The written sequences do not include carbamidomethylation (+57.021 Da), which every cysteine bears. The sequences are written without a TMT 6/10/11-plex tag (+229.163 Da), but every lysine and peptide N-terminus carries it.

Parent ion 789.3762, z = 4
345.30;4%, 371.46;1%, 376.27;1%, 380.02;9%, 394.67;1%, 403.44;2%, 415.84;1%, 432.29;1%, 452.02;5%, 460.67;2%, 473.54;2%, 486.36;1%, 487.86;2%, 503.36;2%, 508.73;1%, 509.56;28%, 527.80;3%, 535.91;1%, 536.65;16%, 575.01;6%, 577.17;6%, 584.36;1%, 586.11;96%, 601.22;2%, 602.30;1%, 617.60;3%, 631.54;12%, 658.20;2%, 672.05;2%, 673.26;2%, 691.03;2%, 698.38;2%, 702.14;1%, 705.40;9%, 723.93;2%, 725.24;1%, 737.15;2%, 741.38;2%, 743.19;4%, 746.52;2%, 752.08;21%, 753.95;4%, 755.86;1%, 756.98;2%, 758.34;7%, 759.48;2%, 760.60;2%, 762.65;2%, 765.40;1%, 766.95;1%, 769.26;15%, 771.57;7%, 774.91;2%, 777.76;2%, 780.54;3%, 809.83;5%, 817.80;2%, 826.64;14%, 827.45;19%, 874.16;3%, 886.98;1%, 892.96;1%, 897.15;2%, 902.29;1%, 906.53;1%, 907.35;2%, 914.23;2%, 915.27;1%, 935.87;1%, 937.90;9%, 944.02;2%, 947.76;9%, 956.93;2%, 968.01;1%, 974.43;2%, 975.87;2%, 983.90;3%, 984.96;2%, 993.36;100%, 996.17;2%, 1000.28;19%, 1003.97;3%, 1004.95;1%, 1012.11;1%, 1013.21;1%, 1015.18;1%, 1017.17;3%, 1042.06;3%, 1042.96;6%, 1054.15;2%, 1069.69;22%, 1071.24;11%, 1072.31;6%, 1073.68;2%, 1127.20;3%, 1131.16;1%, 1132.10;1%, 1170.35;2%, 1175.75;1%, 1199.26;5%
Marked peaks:
  758.34 y(4)
  380.02 y(4)(2+)
  487.86 y(6)(2+) +SE
  1071.24 y(7) +P
  536.65 y(7)(2+)
  586.11 y(8)(2+) +V
  752.08 y(11)(2+) +CGD
  947.76 y(14)(2+) +FED
  1003.97 y(15)(2+) +I
  1069.69 y(16)(2+) +M
  1127.20 y(17)(2+) +D
  509.56 b(7)(2+)
  631.54 b(9)(2+) +MI
  826.64 b(12)(2+) +FED
  993.36 b(15)(2+) +CGD
  1000.28 b(7)-NH3
  769.26 b(11)(2+) or b(5)-H2O
  759.48 y(4) iso1
  1072.31 y(7) iso1
Top hit: DSAQRDDMIFEDCGDVPSEPKER (prob. 0.99)
Chemical formula: C125[13C]8H210N34[15N]2O48S2 | Theoretical neutral mass: 3153.4749 Da | Intensity explained: 66% | Bond coverage: 9 of 22 | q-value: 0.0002 | From protein: Sodium/potassium-transporting ATPase subunit beta-1 (ATP1B1, P05026) | Species: Homo sapiens | Residues the ladder does not order: D1-D6, F10-D12, C13-D15, S18-E19, P20-R23

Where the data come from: The sample material stems from Homo sapiens. Recorded for this sample: run type: fraction series; material: hiPSC-derived pancreatic endocrine cells and adult pancreatic islets (mixed in TMT pool); extract: basic pH reversed-phase peptide fraction. Enzyme: trypsin. Mass spectrometer Orbitrap Fusion, fragmentation CID. Fragments were measured at unit resolution, so match them within 0.5 m/z.